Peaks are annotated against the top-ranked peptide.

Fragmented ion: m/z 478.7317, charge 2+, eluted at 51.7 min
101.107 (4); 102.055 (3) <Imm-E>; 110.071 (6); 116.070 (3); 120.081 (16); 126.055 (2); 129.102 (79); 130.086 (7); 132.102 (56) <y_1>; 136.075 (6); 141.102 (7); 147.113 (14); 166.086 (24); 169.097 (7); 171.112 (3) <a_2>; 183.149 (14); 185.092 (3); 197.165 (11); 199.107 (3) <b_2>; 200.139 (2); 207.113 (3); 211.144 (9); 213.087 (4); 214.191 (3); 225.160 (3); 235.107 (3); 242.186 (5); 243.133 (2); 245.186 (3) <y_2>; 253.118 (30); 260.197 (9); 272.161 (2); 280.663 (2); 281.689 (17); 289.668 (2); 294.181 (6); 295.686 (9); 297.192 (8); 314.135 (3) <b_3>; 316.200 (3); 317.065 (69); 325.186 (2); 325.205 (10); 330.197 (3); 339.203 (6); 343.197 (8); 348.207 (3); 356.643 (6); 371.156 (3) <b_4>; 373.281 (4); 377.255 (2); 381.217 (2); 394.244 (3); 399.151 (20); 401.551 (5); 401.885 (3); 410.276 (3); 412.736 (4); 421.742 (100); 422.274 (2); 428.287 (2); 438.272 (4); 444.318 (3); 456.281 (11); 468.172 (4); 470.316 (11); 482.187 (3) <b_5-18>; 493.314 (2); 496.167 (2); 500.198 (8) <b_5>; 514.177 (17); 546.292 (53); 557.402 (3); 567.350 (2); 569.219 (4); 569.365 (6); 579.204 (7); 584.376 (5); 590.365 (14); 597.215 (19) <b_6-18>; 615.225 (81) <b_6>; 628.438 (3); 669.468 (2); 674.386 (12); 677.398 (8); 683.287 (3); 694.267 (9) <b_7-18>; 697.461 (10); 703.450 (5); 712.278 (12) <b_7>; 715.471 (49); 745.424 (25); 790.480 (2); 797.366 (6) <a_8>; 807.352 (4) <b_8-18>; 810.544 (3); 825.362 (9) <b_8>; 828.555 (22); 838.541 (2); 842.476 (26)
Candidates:
* TPDGEDPLL (prob. 0.99)
Elemental formula: C41H65N9O17
Share of listed intensity explained: 20%
Cleavages seen: 7 of 8
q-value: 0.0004
Neutral mass: 955.449 Da
Looks chimeric with: KISALALLK, 2+, precursor 478.83. Ions: y_1 147.113, b_2 242.186, y_2 260.197, y_3 373.281, y_4 444.318, y_5 557.402, b_6 584.376, y_6 628.438, b_7 697.461, y_7 715.471, b_8 810.544, y_8 828.555

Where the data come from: Species: Homo sapiens. The study tests how the acetonitrile concentration used to elute MHC class I ligands from C18 cartridges changes which ligands are recovered, including modified peptides and allele-specific ligands. Immunoprecipitated MHC eluates from one cell line lysate were split and eluted with 5%, 20%, 35%, 50% acetonitrile or a sequential mix. The data also support a new MHC class I ligand prediction algorithm. Sample conditions: strain: LP-1; material: cell line MHC class I immunopeptides; extract: 50% acetonitrile C18 elution. A protease was not used on the sample before the peptides were measured. For these measurements the instrument was Q Exactive and fragmentation was done by HCD.